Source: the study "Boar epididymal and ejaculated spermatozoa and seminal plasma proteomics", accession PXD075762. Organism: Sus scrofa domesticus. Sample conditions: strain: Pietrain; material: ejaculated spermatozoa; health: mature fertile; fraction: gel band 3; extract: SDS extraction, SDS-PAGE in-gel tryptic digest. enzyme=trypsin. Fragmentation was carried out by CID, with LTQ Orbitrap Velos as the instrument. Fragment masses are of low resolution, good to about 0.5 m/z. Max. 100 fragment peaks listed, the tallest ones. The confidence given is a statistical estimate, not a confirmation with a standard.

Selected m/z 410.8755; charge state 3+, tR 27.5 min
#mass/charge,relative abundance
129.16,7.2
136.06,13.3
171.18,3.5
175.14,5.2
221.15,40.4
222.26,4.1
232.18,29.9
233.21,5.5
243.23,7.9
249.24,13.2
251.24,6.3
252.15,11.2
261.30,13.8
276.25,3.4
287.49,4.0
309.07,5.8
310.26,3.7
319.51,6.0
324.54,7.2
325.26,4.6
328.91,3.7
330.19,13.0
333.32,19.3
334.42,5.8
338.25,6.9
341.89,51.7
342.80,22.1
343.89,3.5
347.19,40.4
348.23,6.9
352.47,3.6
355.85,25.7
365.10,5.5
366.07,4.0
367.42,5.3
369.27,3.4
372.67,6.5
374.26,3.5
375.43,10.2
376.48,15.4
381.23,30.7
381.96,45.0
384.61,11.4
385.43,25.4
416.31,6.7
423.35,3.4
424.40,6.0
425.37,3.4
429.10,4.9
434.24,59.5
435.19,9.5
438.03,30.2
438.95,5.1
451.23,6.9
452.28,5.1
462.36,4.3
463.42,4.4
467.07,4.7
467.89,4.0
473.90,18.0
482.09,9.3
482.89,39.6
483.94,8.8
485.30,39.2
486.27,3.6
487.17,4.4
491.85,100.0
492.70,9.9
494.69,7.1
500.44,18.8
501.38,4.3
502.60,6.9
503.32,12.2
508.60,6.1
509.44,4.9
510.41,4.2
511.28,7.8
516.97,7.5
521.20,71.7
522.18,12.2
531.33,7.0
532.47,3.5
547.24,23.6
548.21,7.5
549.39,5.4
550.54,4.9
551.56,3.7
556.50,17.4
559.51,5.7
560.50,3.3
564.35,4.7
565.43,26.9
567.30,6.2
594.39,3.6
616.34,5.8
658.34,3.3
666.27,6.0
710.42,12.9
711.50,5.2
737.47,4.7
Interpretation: TFKVAYSSDGR (almost certain, 99%)
Chemical formula: C54H83N15O18 | Theoretical neutral mass: 1229.6041 Da | Backbone bonds with an ion: 8 of 10 | Order not shown by the fragments: K3-A5
What each peak is: 491.85 [y_9^2+], 521.20 [y_5], 434.24 [y_4], 221.15 [a_2], 347.19 [y_3], 232.18 [y_2], 565.43 [y_10^2+], 355.85 [b_6^2+], 547.24 [b_5], 500.44 [b_9^2+], 556.50 [y_10-H2O^2+], 261.30 [y_5^2+], 136.06 [immonium Y], 249.24 [b_2], 330.19 [y_3-NH3], 710.42 [b_6], 522.18 [y_5 13C], 252.15 [y_5-H2O^2+], 435.19 [y_4 13C], 548.21 [b_5 13C], 175.14 [y_1], 711.50 [b_6 13C]